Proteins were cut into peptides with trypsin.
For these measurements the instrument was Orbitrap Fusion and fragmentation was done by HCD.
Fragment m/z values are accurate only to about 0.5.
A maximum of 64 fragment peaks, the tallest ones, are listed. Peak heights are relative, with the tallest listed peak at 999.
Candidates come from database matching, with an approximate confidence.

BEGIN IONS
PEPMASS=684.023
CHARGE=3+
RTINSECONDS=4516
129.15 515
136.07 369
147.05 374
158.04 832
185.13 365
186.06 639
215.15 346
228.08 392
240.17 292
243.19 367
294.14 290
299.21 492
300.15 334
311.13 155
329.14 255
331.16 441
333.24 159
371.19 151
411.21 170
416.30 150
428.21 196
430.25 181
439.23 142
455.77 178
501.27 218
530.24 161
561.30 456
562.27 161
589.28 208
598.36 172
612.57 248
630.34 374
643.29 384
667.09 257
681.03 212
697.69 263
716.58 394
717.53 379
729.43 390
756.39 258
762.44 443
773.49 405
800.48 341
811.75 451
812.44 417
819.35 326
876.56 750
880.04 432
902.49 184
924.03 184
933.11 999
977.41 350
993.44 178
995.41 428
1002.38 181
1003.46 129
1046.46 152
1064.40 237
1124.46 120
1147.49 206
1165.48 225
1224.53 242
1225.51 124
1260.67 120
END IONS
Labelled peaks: 147.05: y1+, 294.14: y2+, 561.30: y5+, 995.41: y9+, 1224.53: y11+, 697.69: y13++, 762.44: y14++, 811.75: y15++, 876.56: y16++, 933.11: y17++, 186.06: b2+, 299.21: b3+, 428.21: b4+, 630.34: b12++, 129.15: y1-H2O+, 924.03: y17-H2O++, 411.21: b4-NH3+, 158.04: a2+, 1225.51: y11+ isotope
Possible identities:
#1 NALEVEGLTKGFDN[Deamidated]GPLFK (prob. 0.95)
Modified residues: deamidation on N14
Calculated mass: 2049.0419 Da
Backbone bonds with an ion: 11 of 18
Observed mass: 2049.047 Da
Order not shown by the fragments: N1-A2, G7-L8, T9-K10, G11-F12, D13-N14, G15-L17